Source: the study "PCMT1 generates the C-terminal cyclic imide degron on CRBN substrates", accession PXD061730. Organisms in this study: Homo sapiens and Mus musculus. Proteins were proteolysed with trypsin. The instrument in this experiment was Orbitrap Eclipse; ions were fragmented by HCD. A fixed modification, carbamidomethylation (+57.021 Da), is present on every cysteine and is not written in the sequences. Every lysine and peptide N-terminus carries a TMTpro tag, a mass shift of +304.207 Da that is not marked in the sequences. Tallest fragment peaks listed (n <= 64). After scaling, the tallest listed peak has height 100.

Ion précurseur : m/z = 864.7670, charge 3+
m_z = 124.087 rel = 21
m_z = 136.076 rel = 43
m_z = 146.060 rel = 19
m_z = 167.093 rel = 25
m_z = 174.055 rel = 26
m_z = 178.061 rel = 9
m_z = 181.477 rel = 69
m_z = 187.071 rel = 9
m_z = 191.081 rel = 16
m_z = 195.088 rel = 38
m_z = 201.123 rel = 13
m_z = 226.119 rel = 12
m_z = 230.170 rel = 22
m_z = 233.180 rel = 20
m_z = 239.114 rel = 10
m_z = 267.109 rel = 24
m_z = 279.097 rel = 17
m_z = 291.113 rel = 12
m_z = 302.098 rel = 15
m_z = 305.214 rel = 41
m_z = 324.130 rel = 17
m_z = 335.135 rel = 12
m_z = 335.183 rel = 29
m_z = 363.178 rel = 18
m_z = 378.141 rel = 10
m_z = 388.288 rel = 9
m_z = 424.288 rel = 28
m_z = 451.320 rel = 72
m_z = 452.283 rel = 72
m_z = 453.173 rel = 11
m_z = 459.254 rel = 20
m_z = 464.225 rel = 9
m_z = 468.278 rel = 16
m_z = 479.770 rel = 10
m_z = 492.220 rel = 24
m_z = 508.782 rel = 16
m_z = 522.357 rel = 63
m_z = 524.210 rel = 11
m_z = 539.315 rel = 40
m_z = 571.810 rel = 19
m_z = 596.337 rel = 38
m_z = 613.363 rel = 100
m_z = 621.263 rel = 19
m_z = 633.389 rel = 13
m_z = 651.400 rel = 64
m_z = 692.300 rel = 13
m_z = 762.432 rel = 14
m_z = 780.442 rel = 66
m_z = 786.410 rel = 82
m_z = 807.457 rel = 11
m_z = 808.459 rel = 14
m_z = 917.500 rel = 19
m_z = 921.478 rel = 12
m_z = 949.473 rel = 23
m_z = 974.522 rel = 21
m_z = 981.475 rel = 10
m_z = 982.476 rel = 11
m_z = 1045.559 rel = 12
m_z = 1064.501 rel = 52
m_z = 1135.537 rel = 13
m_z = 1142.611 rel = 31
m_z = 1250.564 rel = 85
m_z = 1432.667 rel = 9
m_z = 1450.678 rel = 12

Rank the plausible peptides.
FSGW[Trp->Kynurenin]YDADLSPAGHEEAK
Assignment confidence: 90%

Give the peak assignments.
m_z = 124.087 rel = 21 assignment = ?
m_z = 136.076 rel = 43 assignment = immonium Y
m_z = 146.060 rel = 19 assignment = ?
m_z = 167.093 rel = 25 assignment = int GH-CO
m_z = 174.055 rel = 26 assignment = ?
m_z = 178.061 rel = 9 assignment = ?
m_z = 181.477 rel = 69 assignment = ?
m_z = 187.071 rel = 9 assignment = int DA
m_z = 191.081 rel = 16 assignment = ?
m_z = 195.088 rel = 38 assignment = int GH
m_z = 201.123 rel = 13 assignment = int LS
m_z = 226.119 rel = 12 assignment = int PAG
m_z = 230.170 rel = 22 assignment = ?
m_z = 233.180 rel = 20 assignment = ?
m_z = 239.114 rel = 10 assignment = int HE-CO
m_z = 267.109 rel = 24 assignment = int HE
m_z = 279.097 rel = 17 assignment = int YD
m_z = 291.113 rel = 12 assignment = ?
m_z = 302.098 rel = 15 assignment = int DAD
m_z = 305.214 rel = 41 assignment = cleaved tag
m_z = 324.130 rel = 17 assignment = int GHE
m_z = 335.135 rel = 12 assignment = int SGW[Trp->Kynurenin]
m_z = 335.183 rel = 29 assignment = ?
m_z = 363.178 rel = 18 assignment = int PAGH
m_z = 378.141 rel = 10 assignment = ?
m_z = 388.288 rel = 9 assignment = ?
m_z = 424.288 rel = 28 assignment = a1
m_z = 451.320 rel = 72 assignment = y1
m_z = 452.283 rel = 72 assignment = b1
m_z = 453.173 rel = 11 assignment = int GHEE
m_z = 459.254 rel = 20 assignment = y5(2+)
m_z = 464.225 rel = 9 assignment = ?
m_z = 468.278 rel = 16 assignment = ?
m_z = 479.770 rel = 10 assignment = ?
m_z = 492.220 rel = 24 assignment = int PAGHE
m_z = 508.782 rel = 16 assignment = ?
m_z = 522.357 rel = 63 assignment = y2
m_z = 524.210 rel = 11 assignment = ?
m_z = 539.315 rel = 40 assignment = b2
m_z = 571.810 rel = 19 assignment = y8(2+)
m_z = 596.337 rel = 38 assignment = b3
m_z = 613.363 rel = 100 assignment = ?
m_z = 621.263 rel = 19 assignment = int PAGHEE
m_z = 633.389 rel = 13 assignment = y3-H2O
m_z = 651.400 rel = 64 assignment = y3
m_z = 692.300 rel = 13 assignment = ?
m_z = 762.432 rel = 14 assignment = y4-H2O
m_z = 780.442 rel = 66 assignment = y4
m_z = 786.410 rel = 82 assignment = b4
m_z = 807.457 rel = 11 assignment = ?
m_z = 808.459 rel = 14 assignment = ?
m_z = 917.500 rel = 19 assignment = y5
m_z = 921.478 rel = 12 assignment = a5
m_z = 949.473 rel = 23 assignment = b5
m_z = 974.522 rel = 21 assignment = y6
m_z = 981.475 rel = 10 assignment = ?
m_z = 982.476 rel = 11 assignment = ?
m_z = 1045.559 rel = 12 assignment = y7
m_z = 1064.501 rel = 52 assignment = b6
m_z = 1135.537 rel = 13 assignment = b7
m_z = 1142.611 rel = 31 assignment = y8
m_z = 1250.564 rel = 85 assignment = b8
m_z = 1432.667 rel = 9 assignment = b10-H2O
m_z = 1450.678 rel = 12 assignment = b10

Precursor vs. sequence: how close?
The calculated value is m/z 864.7669, and the resulting error is +0.1 ppm.